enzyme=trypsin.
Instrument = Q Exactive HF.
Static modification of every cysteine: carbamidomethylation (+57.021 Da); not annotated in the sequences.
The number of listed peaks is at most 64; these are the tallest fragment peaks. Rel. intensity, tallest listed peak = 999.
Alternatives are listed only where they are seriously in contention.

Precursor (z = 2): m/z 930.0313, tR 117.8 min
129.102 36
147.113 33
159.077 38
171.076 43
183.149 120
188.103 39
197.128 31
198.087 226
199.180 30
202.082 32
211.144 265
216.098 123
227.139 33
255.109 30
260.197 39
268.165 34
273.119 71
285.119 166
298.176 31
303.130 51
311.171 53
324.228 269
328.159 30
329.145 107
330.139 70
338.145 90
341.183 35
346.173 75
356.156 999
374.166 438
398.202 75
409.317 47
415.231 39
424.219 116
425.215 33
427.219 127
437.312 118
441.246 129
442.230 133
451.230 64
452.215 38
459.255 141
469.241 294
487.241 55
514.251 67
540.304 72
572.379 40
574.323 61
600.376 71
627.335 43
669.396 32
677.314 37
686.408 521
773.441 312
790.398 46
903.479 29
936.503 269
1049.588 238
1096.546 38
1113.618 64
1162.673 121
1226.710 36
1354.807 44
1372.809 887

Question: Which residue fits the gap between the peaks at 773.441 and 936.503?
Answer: The distance between the peaks is 163.062, which fits the residue mass of tyrosine (Y), 163.063.

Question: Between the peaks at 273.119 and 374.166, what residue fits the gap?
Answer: Gap: 101.047 | Match: threonine (T) | Residue mass: 101.048

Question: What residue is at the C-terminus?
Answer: Lysine, written K.

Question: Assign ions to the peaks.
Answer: y1-18 129.10; y1 147.11; b2 159.08; internal-IP-28 183.15; internal-NT-28 188.10; internal-NT-18 198.09; internal-SN 202.08; internal-IP 211.14; internal-NT 216.10; b3-18 255.11; y2 260.20; b3 273.12; internal-SNT-18 285.12; internal-PSL 298.18; internal-SNT 303.13; internal-IPL 324.23; a4 346.17; b4-18 356.16; b4 374.17; internal-PSLE 427.22; internal-IPLI 437.31; b5-18 469.24; internal-PSLEI 540.30; internal-PLIIY 600.38; y6 686.41; y7 773.44; y8 936.50; y9 1049.59; y10 1162.67; y12-18 1354.81; y12 1372.81

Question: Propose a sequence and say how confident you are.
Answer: ASNTIPLIIYSPSLEIK
P(correct): 0.99